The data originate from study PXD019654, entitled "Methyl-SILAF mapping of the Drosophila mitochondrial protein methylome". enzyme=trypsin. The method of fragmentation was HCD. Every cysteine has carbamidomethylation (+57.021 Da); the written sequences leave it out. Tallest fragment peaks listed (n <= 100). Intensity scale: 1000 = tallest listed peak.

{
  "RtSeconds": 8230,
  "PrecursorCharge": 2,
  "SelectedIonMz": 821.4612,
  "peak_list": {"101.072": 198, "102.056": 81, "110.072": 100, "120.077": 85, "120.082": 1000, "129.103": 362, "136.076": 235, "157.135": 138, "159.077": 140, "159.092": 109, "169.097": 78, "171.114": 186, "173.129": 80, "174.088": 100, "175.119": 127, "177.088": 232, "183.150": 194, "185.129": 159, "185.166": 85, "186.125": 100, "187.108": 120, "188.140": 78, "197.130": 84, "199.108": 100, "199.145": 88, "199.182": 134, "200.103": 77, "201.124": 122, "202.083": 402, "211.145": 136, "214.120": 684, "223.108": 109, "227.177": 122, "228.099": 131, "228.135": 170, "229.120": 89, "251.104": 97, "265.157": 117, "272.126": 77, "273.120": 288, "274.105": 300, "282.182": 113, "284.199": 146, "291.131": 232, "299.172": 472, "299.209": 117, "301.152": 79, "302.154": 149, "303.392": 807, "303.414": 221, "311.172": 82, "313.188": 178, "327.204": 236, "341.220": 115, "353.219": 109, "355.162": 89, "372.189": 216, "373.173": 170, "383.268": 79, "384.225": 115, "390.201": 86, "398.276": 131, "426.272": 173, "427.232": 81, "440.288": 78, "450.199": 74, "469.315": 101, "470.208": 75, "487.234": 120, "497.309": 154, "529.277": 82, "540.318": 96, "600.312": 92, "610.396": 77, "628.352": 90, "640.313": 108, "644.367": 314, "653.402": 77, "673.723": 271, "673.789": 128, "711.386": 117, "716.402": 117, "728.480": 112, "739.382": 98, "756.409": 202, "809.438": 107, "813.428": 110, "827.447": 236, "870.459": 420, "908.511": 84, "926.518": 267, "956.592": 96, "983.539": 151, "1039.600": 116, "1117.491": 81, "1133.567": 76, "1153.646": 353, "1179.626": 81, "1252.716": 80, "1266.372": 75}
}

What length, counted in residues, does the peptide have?
18 amino acid residues.

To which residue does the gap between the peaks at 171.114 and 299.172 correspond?
The residue matching the gap of 128.058 is glutamine (Q), residue mass 128.059.

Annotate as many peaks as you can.
imm. Q (101.072), y2-H2O+ (159.077), b2+ (171.114), y2+ (177.088), int. GGV (214.120), int. GLG (228.135), y3-H2O+ (273.120), y3-NH3+ (274.105), int. AVL (284.199), y3+ (291.131), b3+ (299.172), int. VNS (301.152), int. MGL (302.154), int. VVN (313.188), int. GLGV (327.204), int. LGVA (341.220), y4-H2O+ (372.189), y4-NH3+ (373.173), int. VAVL (383.268), y4+ (390.201), b5-NH3+ (470.208), b5+ (487.234), b7-NH3+ (640.313), y8+ (716.402), b8-NH3+ (739.382), b8+ (756.409), b9-H2O+ (809.438), b9+ (827.447), b10-H2O+ (908.511), b10+ (926.518), b11+ (1039.600), b13+ (1153.646), b14+ (1252.716)

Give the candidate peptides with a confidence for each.
IGQMGLGVAVLGGVVNSA
ID confidence: 0.99
Could also be: -

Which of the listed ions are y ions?
y2, y3, y4 and y8.